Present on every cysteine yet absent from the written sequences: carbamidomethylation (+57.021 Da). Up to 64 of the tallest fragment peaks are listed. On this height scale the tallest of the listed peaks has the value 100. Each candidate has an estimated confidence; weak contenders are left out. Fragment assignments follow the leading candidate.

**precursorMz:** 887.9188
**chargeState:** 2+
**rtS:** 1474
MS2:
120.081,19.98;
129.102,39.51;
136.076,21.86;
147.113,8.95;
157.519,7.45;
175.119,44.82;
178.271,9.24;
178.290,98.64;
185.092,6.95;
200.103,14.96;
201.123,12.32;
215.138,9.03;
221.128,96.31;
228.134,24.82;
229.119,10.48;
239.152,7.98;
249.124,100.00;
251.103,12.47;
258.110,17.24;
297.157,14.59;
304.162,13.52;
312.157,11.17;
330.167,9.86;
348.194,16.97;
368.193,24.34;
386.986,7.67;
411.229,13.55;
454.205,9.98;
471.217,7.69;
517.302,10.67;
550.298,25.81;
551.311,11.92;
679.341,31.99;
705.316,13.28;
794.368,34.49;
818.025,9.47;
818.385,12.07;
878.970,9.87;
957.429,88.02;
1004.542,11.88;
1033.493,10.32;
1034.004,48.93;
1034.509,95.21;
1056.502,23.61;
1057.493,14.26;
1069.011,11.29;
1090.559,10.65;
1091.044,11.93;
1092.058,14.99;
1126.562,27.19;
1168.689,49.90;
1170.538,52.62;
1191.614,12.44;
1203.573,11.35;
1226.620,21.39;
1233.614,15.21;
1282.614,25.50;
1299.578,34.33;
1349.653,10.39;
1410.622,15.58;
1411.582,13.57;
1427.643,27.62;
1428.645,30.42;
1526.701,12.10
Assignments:
175.119,y1+
304.162,y2+
550.298,y4+
679.341,y5+
794.368,y6+
957.429,y7+
1056.502,y8+
1170.538,y9+
1299.578,y10+
1427.643,y11+
1526.701,y12+
249.124,b2+
348.194,b3+
1410.622,y11-NH3+
705.316,y11-H2O++
221.128,a2+
201.123,internal-VE-CO
228.134,internal-VQ
229.119,internal-VE
258.110,internal-QE
471.217,internal-VQEN
120.081,Imm-F
136.076,Imm-Y
1428.645,y11+ iso1
Rank 1: TFVQENVYDEFVER (0.99)
Mods: none
Calculated mass: 1773.8210 Da
Mass error: +1.2 ppm
Share of listed intensity explained: 50%
Bonds covered: 11 of 13
Organism: Mus musculus
Order not fixed by the main ion series: T1-F2, F11-V12

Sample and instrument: Species sampled: Mus musculus. Experimental condition: material: chromatoid body from testis; genotype: control (Smg6 floxed, Ngn3-Cre negative); extract: DDX4 immunoprecipitation (chromatoid body isolation). Protein digestion was performed with trypsin. Acquired on LTQ Orbitrap Elite with HCD.